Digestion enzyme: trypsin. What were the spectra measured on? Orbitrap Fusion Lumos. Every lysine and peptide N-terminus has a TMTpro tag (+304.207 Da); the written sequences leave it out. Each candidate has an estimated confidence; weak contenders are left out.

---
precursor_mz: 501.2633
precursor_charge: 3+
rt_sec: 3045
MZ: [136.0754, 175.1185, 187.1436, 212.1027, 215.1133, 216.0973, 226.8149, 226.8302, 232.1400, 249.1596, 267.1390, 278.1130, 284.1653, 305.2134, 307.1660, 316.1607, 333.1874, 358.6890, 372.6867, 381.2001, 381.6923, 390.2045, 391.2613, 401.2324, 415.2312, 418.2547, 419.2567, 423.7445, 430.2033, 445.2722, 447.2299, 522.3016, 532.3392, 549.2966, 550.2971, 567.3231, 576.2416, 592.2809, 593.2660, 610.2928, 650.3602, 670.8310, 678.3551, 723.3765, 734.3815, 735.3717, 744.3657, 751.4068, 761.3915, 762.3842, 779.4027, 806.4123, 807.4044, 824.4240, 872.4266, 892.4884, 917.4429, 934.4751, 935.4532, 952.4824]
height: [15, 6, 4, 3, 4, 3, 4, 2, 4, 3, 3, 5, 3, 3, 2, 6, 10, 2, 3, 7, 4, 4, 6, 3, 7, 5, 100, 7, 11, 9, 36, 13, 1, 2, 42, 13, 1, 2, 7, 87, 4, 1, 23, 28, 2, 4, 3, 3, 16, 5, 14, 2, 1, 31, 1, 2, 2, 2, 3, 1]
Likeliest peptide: NMQTLYNTGR, probability 99%
Mods: only the fixed ones | Formula: C57[13C]7H105N17[15N]2O20S | Mass error: +0.1 ppm | Backbone bonds with an ion: 9 of 9 | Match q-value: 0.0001 | Precursor neutral mass: 1500.768 Da
Peak labels: [(136.0754, "imm Y"), (175.1185, "y1"), (215.1133, "y2-NH3"), (216.0973, "internal-NT"), (232.1400, "y2"), (278.1130, "internal-YN"), (305.2134, "whole tag"), (316.1607, "y3-NH3"), (333.1874, "y3"), (391.2613, "a1"), (419.2567, "b1"), (430.2033, "y4-NH3"), (447.2299, "y4"), (522.3016, "a2"), (550.2971, "b2"), (592.2809, "y5-H2O"), (593.2660, "y5-NH3"), (610.2928, "y5"), (650.3602, "a3"), (678.3551, "b3"), (723.3765, "y6"), (751.4068, "a4"), (761.3915, "b4-H2O"), (779.4027, "b4"), (806.4123, "y7-H2O"), (807.4044, "y7-NH3"), (824.4240, "y7"), (892.4884, "b5"), (934.4751, "y8-H2O"), (935.4532, "y8-NH3"), (952.4824, "y8")]